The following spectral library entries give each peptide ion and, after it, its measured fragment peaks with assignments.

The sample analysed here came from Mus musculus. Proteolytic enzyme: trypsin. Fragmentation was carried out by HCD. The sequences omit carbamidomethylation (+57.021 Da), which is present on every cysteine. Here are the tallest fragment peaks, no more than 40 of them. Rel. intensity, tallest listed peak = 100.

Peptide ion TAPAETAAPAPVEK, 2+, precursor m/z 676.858
116.071/11%
120.081/10%
129.102/18% [y1-H2O]
135.123/10%
141.102/50% [internal-AP-CO]
145.097/27% [a2]
147.113/13% [y1]
169.097/80% [internal-AP]
171.076/13%
173.092/29% [b2]
177.102/9%
240.134/13% [internal-APA]
258.109/19%
258.145/11% [y2-H2O]
270.145/14% [b3]
276.155/13% [y2]
298.140/71% [internal-PAE]
326.171/12% [internal-PVE]
341.182/11% [b4]
381.177/14%
399.187/22% [internal-PAET]
452.214/15% [b5-H2O]
470.225/16% [b5]
472.277/69% [y4]
494.261/11% [internal-PAPVE]
523.251/9%
538.779/9%
541.262/16% [internal-PAETAA]
581.809/20% [y12-H2O++]
590.815/36% [y12++]
640.367/100% [y6]
710.358/11%
711.405/46% [y7]
782.441/33% [y8]
883.489/39% [y9]
1012.532/31% [y10]
1013.429/10%
1076.549/11%
1083.568/19% [y11]
1180.618/8% [y12]
Estimated probability: 99%

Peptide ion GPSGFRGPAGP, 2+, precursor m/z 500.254
110.072/15%
116.071/89% [y1]
120.081/31% [immonium F]
127.087/84% [a2]
129.066/19% [internal-AG]
129.102/11%
135.122/51%
145.097/10%
153.133/16%
155.081/49% [b2]
159.092/52%
170.060/11%
171.076/36%
173.092/100% [y2]
175.119/8%
185.165/8%
189.087/30%
210.154/15%
217.082/24%
233.165/10%
242.113/12% [b3]
307.207/75%
383.170/16%
450.209/8%
457.289/8%
467.238/28%
471.743/12% [y10++]
554.304/12% [y6]
578.269/8%
596.281/19%
602.305/9% [b6]
701.373/15% [y7]
752.404/9%
758.394/46% [y8]
782.359/22%
799.420/28% [a9]
827.416/38% [b9]
845.426/94% [y9]
856.443/8% [a10]
884.437/35% [b10]
Estimated probability: 99%